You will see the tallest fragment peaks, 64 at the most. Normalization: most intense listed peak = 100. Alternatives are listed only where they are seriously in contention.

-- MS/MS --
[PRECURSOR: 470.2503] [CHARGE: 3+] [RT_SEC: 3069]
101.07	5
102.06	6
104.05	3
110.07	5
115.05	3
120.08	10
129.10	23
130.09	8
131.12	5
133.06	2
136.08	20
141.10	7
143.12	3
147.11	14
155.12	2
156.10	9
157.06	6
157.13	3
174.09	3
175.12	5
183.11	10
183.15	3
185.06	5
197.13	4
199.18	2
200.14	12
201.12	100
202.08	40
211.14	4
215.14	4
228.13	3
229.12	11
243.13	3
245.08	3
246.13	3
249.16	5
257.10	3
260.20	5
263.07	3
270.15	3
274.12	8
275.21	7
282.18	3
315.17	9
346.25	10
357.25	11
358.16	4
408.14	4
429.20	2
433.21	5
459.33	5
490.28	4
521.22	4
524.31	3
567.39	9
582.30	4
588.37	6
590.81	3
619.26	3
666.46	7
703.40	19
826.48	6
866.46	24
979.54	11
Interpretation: DISNLYDEIAKK, probability 0.99
Calculated mass: 1407.7246 Da
Explained intensity: 68%
From protein: Talin-2-like (LOC116304195, A0A6P8IU60)
Location: 1915-1926
Order not shown by the fragments: D1-I2, S3-N4
Assignments: 201.12 [a2], 202.08 [SN internal], 866.46 [y7], 129.10 [y1-H2O], 136.08 [imm(Y)], 703.40 [y6], 147.11 [y1], 200.14 [AK internal], 229.12 [b2], 979.54 [y8], 346.25 [y3], 315.17 [ISN internal], 130.09 [y1-NH3], 275.21 [y2], 102.06 [imm(E)], 588.37 [y5], 459.33 [y4], 358.16 [DEI internal], 490.28 [y8 2+], 582.30 [y10-NH3 2+], 215.14 [EI-CO internal], 521.22 [LYDE internal], 408.14 [YDE internal], 243.13 [EI internal], 228.13 [NL internal], 590.81 [y10 2+], 245.08 [DE internal], 174.09 [SN-CO internal], 429.20 [DEIA internal]

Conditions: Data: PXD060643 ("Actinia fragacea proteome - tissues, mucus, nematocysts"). Material from Actinia fragacea was analysed. Recorded for this sample: extract: SDT buffer protein extract, trypsin digest. The digesting enzyme was trypsin. MS instrument: Q Exactive HF | fragmentation: HCD.